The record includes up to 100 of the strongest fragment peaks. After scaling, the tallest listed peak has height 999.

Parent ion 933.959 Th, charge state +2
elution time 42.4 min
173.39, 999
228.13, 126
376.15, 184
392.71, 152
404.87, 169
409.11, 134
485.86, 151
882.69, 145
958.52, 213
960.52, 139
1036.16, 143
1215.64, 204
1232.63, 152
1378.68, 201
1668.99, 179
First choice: PDYLYEQGILEELER [90%]
Modified residues: none | Molecular formula: C84H127N19O29 | Calculated mass: 1865.9047 Da | Share of listed intensity explained: 24% | Bonds covered: 4 of 14 | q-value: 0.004 | Protein match: tRNA threonylcarbamoyladenosine biosynthesis protein TsaE (tsaE, A0A0D8FX79) | Position in protein: 85-99 | Protein's organism: Ferrimicrobium acidiphilum | Termini: one end was not made by the enzyme
Fragment matches: 376.15 = b3; 958.52 = y8; 1215.64 = y10; 1378.68 = y11

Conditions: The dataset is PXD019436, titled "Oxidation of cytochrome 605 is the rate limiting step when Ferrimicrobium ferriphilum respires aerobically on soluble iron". The sample was taken from Ferrimicrobium acidiphilum DSM 19497. The sample was digested using trypsin. Instrument and fragmentation method: Orbitrap Fusion, HCD.